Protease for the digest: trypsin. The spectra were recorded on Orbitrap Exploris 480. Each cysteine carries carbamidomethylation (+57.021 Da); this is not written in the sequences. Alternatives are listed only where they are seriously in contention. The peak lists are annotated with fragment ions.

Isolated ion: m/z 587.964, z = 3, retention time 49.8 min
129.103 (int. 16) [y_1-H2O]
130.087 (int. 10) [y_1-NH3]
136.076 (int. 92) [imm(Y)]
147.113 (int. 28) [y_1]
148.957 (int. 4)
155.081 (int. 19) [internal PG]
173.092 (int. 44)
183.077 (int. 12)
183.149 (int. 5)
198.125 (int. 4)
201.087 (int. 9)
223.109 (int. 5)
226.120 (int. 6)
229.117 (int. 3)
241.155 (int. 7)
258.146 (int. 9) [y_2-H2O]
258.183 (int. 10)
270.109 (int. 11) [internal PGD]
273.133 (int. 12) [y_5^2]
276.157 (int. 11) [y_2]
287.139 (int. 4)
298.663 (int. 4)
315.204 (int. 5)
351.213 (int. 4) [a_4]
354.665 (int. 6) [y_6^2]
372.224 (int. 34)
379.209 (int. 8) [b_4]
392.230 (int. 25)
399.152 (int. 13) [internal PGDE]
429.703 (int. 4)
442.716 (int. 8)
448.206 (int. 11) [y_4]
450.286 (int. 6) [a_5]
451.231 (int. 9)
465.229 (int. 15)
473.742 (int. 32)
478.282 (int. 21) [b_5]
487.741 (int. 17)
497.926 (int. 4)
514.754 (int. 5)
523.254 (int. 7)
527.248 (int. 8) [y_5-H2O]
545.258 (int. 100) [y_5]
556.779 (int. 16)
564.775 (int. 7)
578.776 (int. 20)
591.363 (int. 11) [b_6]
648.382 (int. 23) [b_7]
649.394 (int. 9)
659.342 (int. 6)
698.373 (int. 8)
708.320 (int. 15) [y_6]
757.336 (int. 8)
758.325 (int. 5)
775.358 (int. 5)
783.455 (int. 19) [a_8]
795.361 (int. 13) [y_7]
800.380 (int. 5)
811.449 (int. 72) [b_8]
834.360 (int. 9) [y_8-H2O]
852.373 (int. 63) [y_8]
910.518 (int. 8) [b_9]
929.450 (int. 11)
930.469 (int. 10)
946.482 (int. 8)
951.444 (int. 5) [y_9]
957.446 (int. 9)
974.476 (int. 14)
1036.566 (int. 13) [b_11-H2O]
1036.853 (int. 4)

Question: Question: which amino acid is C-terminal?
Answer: Lysine [K].

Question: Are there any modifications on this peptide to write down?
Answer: Nope.

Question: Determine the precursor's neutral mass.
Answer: With 1.00728 as the proton mass, (m/z − 1.00728) × 3 = 1760.870 Da.

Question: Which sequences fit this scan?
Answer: AGIHVIGYVGSYPGDEK (0.99)